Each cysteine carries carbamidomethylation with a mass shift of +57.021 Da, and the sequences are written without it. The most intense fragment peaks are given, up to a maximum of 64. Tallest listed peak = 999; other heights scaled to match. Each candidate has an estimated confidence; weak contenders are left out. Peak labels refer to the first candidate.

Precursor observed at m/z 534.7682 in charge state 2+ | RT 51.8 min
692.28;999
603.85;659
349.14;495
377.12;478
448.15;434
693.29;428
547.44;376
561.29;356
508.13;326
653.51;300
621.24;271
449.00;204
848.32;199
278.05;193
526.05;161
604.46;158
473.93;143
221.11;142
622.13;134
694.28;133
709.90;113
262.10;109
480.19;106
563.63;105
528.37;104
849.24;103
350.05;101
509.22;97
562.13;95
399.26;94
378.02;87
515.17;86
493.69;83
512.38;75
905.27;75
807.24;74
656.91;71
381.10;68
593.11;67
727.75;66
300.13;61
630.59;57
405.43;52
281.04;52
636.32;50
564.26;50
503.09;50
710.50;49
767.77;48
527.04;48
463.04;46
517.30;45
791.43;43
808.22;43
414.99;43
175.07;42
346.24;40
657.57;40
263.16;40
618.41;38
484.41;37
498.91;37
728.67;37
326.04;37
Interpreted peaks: 175.07 (y1 +R); 262.10 (y2 +S); 448.15 (y3 +W); 561.29 (y4 +L); 692.28 (y5 +M); 791.43 (y6 +V); 848.32 (y7 +G); 221.11 (b2 +YG); 278.05 (b3 +G); 377.12 (b4 +V); 508.13 (b5 +M); 621.24 (b6 +L); 807.24 (b7 +W); 480.19 (a5); 378.02 (b4 iso1); 509.22 (b5 iso1); 562.13 (y4 iso1); 622.13 (b6 iso1); 693.29 (y5 iso1); 808.22 (b7 iso1); 849.24 (y7 iso1)
Best match: YGGVMLWSR
Confidence: very high, 99%
Chemical formula: C49H73N13O12S
Precursor mass error: -0.4 ppm
Bond coverage: 7 of 8
Residues the ladder does not order: Y1-G2

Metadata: Digestion protease: trypsin. Fragmentation type: CID. The fragment scans are low resolution (about ±0.5 m/z).